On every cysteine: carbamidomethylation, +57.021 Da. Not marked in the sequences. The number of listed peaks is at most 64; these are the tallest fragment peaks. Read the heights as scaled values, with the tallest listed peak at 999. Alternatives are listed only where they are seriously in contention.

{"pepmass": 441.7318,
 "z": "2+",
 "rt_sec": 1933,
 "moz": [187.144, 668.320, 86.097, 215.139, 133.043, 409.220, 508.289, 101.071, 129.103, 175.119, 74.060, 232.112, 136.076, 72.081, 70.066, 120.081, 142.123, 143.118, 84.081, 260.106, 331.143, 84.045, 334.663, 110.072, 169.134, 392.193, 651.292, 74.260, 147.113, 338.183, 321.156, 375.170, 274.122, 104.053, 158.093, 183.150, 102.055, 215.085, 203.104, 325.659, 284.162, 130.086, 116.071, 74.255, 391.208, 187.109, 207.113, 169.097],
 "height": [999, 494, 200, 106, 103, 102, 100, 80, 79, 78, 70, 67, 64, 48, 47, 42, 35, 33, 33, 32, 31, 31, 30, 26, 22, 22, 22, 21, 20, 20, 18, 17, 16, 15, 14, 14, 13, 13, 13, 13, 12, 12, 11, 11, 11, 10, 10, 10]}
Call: TICVAYR
Reliability: 0.99
Other possibilities: none in contention
Theoretical neutral mass: 881.4429 Da
Mass error: +6.9 ppm
Share of listed intensity explained: 81%
Cleavages seen: 6 of 6
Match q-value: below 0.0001
Organism: Mus musculus
Observed mass: 881.449 Da
Stretches of unproven order: none
Fragment ions: immonium V (72.081), a1 (74.060), immonium L/I (86.097), immonium C(cam) (133.043), immonium Y (136.076), y1-NH3 (158.093), y1 (175.119), a2 (187.144), b2 (215.139), int. CV-CO (232.112), int. CV (260.106), int. IC (274.122), y2-NH3 (321.156), int. CVA (331.143), y5 2+ (334.663), y2 (338.183), b3 (375.170), y6 2+ (391.208), y3-NH3 (392.193), y3 (409.220), y4 (508.289), y5-NH3 (651.292), y5 (668.320)

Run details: The sample was sourced from Mus musculus. Protein digestion was performed with trypsin. The spectra come from Q Exactive, and fragmentation was by HCD.